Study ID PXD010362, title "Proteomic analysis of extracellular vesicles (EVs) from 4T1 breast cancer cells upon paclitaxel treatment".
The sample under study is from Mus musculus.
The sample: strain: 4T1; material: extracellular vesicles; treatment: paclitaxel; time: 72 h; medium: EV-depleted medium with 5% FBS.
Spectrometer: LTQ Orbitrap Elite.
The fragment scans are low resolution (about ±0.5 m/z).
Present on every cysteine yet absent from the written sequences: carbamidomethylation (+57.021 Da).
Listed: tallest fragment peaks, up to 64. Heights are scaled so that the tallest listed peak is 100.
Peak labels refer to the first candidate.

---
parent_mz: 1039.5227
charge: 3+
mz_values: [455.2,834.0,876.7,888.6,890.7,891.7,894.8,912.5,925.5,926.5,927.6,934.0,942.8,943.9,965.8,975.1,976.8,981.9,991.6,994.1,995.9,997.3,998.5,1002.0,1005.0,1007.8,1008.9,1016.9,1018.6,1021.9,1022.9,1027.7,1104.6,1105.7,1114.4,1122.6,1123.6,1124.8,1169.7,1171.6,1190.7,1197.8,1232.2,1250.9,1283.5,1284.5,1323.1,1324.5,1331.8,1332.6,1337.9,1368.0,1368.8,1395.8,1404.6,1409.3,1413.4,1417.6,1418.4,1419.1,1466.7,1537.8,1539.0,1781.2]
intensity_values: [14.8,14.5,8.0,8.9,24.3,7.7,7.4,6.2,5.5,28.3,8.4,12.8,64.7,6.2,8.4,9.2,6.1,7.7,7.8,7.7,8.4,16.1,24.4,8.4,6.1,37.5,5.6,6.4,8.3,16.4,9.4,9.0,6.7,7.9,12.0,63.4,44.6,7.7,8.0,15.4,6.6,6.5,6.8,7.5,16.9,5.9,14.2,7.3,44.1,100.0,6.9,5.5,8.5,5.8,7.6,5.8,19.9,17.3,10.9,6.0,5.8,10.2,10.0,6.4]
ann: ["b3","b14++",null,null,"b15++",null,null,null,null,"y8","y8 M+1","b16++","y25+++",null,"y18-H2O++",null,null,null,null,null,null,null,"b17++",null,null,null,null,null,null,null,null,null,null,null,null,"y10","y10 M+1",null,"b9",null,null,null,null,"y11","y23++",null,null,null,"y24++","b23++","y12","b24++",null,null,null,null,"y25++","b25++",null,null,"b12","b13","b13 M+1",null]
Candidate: YKYPSHDYDIALAELSKPVPCTNAVHK
Estimated probability: 99%
Formula: C141H214N36O42S
Monoisotopic mass: 3115.5437 Da
Mass error: +0.8 ppm
Backbone bonds with an ion: 14 of 26
Protein match: Transmembrane protease serine 11E (Tmprss11e, Q5S248)
Location: 269-295
Species: Mus musculus
Precursor neutral mass: 3115.546 Da